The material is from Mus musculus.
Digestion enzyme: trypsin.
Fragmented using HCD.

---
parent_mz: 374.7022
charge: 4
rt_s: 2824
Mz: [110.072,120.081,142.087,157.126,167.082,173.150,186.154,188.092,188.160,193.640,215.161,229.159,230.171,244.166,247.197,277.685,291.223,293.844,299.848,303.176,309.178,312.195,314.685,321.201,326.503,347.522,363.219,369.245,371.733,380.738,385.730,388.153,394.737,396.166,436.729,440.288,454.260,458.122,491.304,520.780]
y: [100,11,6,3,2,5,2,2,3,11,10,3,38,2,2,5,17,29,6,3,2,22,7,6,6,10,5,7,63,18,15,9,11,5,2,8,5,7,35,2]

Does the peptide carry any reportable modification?
Yes, it is modified: a TMT 6/10/11-plex tag on the N-terminus, phosphorylation on S4 and a TMT 6/10/11-plex tag on K8.

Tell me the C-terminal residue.
The residue is lysine (K).

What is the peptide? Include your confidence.
- [+229.1629]-RAPS[+79.9663]FHDK[+229.1629]	99%

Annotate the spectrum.
y2: 491.304
y3^2: 314.685
b1^2: 193.640
b2^2: 229.159
b3^2: 277.685
b2-NH3: 440.288
b4-H3PO4^2: 312.195
b5-H3PO4^2: 385.730
b6-H3PO4^2: 454.260
imm(H): 110.072
imm(F): 120.081
tag ion: 230.171

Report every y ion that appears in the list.
y2 and y3.

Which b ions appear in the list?
b1, b2 and b3.

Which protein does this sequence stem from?
Cytochrome c oxidase subunit 7B, mitochondrial (Cox7b, P56393), residues 29 to 36.

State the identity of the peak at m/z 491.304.
The m/z 491.304 peak is y2, meaning the last 2 residues (DK), charge 1+.